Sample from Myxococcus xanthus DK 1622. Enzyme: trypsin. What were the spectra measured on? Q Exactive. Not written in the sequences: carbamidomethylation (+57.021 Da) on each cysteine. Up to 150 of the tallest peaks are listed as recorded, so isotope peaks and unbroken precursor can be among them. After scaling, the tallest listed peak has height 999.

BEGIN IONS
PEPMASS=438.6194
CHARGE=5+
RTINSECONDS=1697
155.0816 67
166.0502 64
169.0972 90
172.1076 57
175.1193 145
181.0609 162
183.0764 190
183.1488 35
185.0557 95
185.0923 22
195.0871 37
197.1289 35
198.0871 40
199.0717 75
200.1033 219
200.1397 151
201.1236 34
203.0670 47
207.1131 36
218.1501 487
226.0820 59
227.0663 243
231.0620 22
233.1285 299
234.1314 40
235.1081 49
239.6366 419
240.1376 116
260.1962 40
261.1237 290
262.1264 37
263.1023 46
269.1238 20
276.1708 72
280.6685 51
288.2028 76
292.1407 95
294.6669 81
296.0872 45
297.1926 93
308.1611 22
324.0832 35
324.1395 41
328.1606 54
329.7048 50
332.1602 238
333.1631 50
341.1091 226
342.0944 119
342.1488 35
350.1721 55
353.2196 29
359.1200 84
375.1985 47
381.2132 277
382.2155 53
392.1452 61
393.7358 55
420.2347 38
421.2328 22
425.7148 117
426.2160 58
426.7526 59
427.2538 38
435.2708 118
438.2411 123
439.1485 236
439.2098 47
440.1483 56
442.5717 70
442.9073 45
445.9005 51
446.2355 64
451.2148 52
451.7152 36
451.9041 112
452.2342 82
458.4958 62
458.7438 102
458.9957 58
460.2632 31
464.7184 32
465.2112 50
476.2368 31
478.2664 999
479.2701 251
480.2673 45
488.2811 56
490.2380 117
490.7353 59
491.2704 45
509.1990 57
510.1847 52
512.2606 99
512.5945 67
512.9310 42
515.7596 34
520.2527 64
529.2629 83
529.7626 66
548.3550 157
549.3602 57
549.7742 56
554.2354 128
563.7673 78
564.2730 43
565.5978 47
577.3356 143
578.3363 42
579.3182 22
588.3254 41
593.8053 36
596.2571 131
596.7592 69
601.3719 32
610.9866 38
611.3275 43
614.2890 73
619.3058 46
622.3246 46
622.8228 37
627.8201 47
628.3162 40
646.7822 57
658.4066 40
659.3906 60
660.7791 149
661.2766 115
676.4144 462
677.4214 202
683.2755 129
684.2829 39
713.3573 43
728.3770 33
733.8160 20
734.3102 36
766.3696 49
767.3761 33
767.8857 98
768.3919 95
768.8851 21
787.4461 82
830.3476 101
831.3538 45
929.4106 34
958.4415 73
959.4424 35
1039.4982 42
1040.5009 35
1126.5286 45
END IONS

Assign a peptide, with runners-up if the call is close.
QDDPAKPGHFDEFKVPYAK
Confidence: 99%

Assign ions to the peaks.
{"200.14": "y(2)-H2O", "201.12": "y(2)-NH3", "218.15": "y(2)", "226.08": "b(2)-H2O", "227.07": "b(2)-NH3", "239.64": "y(4)²⁺", "240.14": "y(4)²⁺ isotope", "292.14": "internal-PGH", "297.19": "internal-PAK", "332.16": "internal-PYA", "333.16": "internal-PYA isotope", "341.11": "b(3)-H2O", "342.09": "b(3)-NH3", "353.22": "y(6)²⁺", "359.12": "b(3)", "381.21": "y(3)", "382.22": "y(3) isotope", "392.15": "internal-FDE", "420.23": "internal-KPGH", "426.75": "y(7)²⁺", "427.25": "y(7)²⁺ isotope", "439.21": "internal-PGHF", "464.72": "b(9)-H2O²⁺", "465.21": "b(9)-NH3²⁺", "478.27": "y(4)", "479.27": "y(4) isotope", "491.27": "y(8)²⁺", "509.20": "b(5)-H2O", "510.18": "b(5)-NH3", "512.26": "y(13)³⁺", "512.59": "y(13)³⁺ isotope", "512.93": "y(13)³⁺ 2nd isotope", "554.24": "internal-PGHFD", "577.34": "y(5)", "578.34": "y(5) isotope", "588.33": "internal-PAKPGH", "596.26": "b(11)-NH3²⁺", "596.76": "b(11)-NH3²⁺ isotope", "610.99": "y(16)³⁺", "622.32": "y(10)²⁺", "622.82": "y(10)²⁺ isotope", "660.78": "b(12)-NH3²⁺", "661.28": "b(12)-NH3²⁺ isotope", "683.28": "internal-PGHFDE", "684.28": "internal-PGHFDE isotope", "733.82": "b(13)-H2O²⁺", "734.31": "b(13)-NH3²⁺", "767.89": "y(13)²⁺", "768.39": "y(13)²⁺ isotope", "929.41": "b(9)-NH3"}